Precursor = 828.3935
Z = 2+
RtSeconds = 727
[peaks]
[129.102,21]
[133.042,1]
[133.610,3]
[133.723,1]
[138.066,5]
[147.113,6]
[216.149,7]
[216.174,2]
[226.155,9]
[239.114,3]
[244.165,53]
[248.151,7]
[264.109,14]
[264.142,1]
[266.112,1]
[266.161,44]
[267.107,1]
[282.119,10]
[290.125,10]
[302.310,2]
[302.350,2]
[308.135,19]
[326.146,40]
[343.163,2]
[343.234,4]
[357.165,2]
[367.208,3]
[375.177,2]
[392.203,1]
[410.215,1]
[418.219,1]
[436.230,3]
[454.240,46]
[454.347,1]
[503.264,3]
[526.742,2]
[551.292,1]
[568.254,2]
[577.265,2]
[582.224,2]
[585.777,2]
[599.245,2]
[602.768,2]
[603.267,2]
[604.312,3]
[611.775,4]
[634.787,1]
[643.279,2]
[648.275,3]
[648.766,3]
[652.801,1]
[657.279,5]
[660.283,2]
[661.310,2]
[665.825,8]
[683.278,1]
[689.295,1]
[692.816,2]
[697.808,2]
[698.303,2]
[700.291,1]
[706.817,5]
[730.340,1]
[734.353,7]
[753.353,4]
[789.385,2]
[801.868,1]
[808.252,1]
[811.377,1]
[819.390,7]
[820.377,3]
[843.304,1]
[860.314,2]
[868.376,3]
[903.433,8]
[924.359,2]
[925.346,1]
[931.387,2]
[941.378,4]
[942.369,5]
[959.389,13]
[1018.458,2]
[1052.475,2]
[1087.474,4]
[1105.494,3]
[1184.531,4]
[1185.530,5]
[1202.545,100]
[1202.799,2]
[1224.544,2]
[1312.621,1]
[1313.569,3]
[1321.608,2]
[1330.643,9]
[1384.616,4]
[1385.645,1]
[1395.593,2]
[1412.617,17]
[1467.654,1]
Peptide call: STHKPSDNGQTC[Carbamidomethyl]VPK (99%)
Molecular formula: C67H110N22O25S
Monoisotopic mass: 1654.7733 Da
Error: -0.5 ppm
Intensity explained: 75%
Backbone bonds with an ion: 12 of 14
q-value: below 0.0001
Precursor neutral mass: 1654.772 Da
Stretches of unproven order: S1-T2, G9-Q10
Fragment matches: y1-H2O = 129.102; C(cam) immonium = 133.042; y1 = 147.113; y2-H2O = 226.155; internal TH = 239.114; y2 = 244.165; internal HK = 266.161; b3-H2O = 308.135; b3 = 326.146; y3 = 343.234; internal THK = 367.208; b4-H2O = 436.230; b4 = 454.240; y4 = 503.264; b10^2+ = 526.742; b5 = 551.292; b11-H2O^2+ = 568.254; b11^2+ = 577.265; internal PSDNGQ = 599.245; y5 = 604.312; b12-H2O^2+ = 648.275; b12-NH3^2+ = 648.766; b12^2+ = 657.279; y12^2+ = 665.825; b13-H2O^2+ = 697.808; b13-NH3^2+ = 698.303; b13^2+ = 706.817; y13^2+ = 734.353; b7 = 753.353; y7 = 789.385; prec-H2O^2+ = 819.390; y8 = 903.433; y9 = 1018.458; b10 = 1052.475; y10-H2O = 1087.474; y10 = 1105.494; y11-H2O = 1184.531; y11-NH3 = 1185.530; y11 = 1202.545; y12-H2O = 1312.621; y12 = 1330.643; b13-NH3 = 1395.593; b13 = 1412.617

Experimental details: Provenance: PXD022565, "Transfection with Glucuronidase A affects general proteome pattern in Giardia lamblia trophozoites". organism=Giardia duodenalis assemblage B. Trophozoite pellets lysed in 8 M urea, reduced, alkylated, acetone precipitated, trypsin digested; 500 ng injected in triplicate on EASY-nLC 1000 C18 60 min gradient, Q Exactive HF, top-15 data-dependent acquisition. The proteins had been digested by trypsin. The mass spectrometer used was Q Exactive HF, with HCD as the fragmentation method.